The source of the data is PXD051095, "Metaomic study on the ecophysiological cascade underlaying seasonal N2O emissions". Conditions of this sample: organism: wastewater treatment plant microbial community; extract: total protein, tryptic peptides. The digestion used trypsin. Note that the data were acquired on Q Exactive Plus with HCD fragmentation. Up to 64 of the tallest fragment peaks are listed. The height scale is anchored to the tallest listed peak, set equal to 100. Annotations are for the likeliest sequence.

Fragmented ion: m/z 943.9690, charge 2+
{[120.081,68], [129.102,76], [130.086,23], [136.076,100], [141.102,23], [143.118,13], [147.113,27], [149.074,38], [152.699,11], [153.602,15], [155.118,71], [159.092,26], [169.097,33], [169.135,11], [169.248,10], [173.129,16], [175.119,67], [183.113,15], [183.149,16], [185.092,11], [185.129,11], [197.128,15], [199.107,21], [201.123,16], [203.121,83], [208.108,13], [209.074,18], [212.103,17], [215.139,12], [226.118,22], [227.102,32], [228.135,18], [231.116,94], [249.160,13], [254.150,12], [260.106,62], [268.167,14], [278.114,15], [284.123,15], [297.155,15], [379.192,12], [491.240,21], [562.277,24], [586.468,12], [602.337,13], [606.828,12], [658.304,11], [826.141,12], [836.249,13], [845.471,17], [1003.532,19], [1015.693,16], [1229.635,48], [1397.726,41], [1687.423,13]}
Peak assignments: y1 = 175.119, a2 = 203.121, b2 = 231.116, internal GAM = 260.106, internal PEG = 284.123, internal QPA = 297.155, y5 = 491.240, y6 = 562.277, b6 = 658.304, y9 = 845.471, y11 = 1003.532, y13 = 1229.635, y15 = 1397.726
Likeliest peptide: VMMQPAPEGTGIIAGGAMR (fairly high, 90%)
PTMs: none | Elemental formula: C79H135N23O24S3 | Mass error: +1.2 ppm | Matched intensity: 35% | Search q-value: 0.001 | Precursor neutral mass: 1885.923 Da | Order not fixed by the main ion series: V1-M2, M3-Q4, P5-A6, P7-E8, G9-T10, G11-I13, G15-M18